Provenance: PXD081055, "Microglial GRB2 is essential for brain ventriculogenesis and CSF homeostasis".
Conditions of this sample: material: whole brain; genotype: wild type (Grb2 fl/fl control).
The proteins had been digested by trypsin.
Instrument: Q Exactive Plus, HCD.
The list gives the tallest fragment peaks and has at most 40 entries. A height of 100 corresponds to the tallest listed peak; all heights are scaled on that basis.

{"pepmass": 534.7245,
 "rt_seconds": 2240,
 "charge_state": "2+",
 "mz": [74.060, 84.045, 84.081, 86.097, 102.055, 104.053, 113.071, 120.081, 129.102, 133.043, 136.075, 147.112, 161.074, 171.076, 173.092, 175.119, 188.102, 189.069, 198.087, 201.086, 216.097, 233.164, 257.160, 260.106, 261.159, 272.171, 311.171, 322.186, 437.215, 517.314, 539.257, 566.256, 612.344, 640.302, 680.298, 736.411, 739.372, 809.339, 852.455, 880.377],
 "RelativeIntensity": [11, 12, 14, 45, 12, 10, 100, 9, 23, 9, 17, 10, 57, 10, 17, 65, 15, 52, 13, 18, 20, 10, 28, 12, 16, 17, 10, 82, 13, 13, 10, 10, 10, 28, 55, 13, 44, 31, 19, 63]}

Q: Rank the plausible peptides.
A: GMAENEDFR
Certainty: confident, 99%
Close rivals: none found

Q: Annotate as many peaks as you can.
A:
84.045 → Imm-E-H2O
102.055 → Imm-E
104.053 → Imm-M
120.081 → Imm-F
161.074 → a2
173.092 → internal AE-CO
175.119 → y1
189.069 → b2
201.086 → internal AE
260.106 → b3
322.186 → y2
437.215 → y3
566.256 → y4
680.298 → y5
809.339 → y6
880.377 → y7